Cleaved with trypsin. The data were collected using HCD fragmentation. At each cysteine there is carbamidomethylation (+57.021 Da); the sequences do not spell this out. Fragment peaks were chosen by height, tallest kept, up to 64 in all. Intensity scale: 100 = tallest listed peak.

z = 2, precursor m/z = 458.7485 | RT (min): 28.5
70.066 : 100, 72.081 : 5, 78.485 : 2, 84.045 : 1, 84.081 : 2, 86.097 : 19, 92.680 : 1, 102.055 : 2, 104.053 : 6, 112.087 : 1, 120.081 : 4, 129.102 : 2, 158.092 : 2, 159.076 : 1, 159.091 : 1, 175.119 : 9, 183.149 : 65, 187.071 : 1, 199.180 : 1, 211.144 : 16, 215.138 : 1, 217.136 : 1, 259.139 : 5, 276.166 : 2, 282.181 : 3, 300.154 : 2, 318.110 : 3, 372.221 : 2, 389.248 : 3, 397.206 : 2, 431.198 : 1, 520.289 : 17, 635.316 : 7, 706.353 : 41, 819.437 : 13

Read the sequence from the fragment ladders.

The 2+ precursor ion, m/z 458.7485, has neutral mass 915.482 Da.

In the y series, reading runs from the C-terminus and begins at water plus a proton (19.018):
y1 175.119: +156.101 = R
y2 276.166: +101.047 = T
y3 389.248: +113.082 = L/I
y4 520.289: +131.041 = M
y5 635.316: +115.027 = D
y6 706.353: +71.037 = A
y7 819.437: +113.084 = L/I
MH+ - last y ion: 97.05 = P

From a start of one proton (1.007), the b ions read from the N-terminal end:
b2 211.144: +210.137 = a mass that would fit L/I + P
b3 282.181: +71.037 = A
b4 397.206: +115.025 = D

Matched peptide: PIADMLTR. Calculated mass: 915.485 Da. These steps cannot tell L from I.

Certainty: very high, 99%
Interpreted peaks: y1 +R (175.119), y2 +T (276.166), y3 +L (389.248), y4 +M (520.289), y5 +D (635.316), y6 +A (706.353), y7 +I (819.437), b2 +PI (211.144), b3 +A (282.181), b4 +D (397.206), y1-NH3 (158.092), y2-NH3 (259.139), y3-NH3 (372.221), a2 (183.149), AD-CO internal (159.076), AD internal (187.071), LT internal (215.138), IAD internal (300.154), ADM internal (318.110), IADM internal (431.198), immonium P (70.066), immonium L/I (86.097), immonium M (104.053), immonium R-NH3 (112.087)